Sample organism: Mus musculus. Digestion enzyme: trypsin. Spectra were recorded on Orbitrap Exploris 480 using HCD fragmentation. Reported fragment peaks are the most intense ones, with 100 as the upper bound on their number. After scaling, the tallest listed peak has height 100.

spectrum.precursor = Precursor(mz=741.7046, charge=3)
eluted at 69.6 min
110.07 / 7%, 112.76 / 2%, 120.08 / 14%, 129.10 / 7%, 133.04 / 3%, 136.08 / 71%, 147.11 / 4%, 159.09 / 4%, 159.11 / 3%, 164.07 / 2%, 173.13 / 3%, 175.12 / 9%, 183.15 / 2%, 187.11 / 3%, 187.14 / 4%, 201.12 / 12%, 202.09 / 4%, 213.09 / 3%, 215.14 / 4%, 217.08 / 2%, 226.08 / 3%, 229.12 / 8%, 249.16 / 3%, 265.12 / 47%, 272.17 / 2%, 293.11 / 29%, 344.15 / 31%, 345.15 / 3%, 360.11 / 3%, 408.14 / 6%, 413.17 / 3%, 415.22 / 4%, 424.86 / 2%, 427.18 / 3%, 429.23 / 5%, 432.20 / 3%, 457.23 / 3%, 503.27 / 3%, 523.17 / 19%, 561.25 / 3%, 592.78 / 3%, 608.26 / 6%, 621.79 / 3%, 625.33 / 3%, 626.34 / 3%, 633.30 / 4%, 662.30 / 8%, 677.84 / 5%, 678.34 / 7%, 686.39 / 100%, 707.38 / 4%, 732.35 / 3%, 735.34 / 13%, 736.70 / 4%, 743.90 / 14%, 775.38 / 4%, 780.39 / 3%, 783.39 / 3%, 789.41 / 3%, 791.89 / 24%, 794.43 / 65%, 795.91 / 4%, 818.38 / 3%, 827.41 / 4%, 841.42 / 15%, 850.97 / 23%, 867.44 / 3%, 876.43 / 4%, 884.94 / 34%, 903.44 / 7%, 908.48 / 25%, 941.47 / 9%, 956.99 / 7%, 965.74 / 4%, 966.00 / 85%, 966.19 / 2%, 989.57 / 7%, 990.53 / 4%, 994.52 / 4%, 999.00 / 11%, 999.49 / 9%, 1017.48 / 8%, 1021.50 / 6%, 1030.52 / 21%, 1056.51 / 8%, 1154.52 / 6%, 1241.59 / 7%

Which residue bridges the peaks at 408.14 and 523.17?
Observed 115.03, residue mass 115.03, matched to aspartate (D).

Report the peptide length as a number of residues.
The peptide has 19 residues.

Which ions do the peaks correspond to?
175.12: y1 | 989.57: y9 | 686.39: y12^2 | 743.90: y13^2 | 794.43: y14^2 | 850.97: y15^2 | 908.48: y16^2 | 966.00: y17^2 | 1030.52: y18^2 | 293.11: b2 | 408.14: b3 | 523.17: b4 | 956.99: y17-18^2 | 1021.50: y18-18^2 | 265.12: a2 | 173.13: internal LS-28 | 187.14: internal IT-28 | 201.12: internal LS | 213.09: internal DP | 215.14: internal IT | 217.08: internal TD | 120.08: immonium F | 136.08: immonium Y

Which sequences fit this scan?
YEDDITDPERPLSFGVTLR
Conf.: secure
Also possible: none found
Another precursor seems to contribute: LDDLSVLDLSHNQLTEC(cam)PR/3 at m/z 742.37, with 229.12: b2 | 272.17: y2 | 344.15: b3 | 432.20: y3 | 561.25: y4 | 662.30: y5 | 775.38: y6 | 903.44: y7 | 1017.48: y8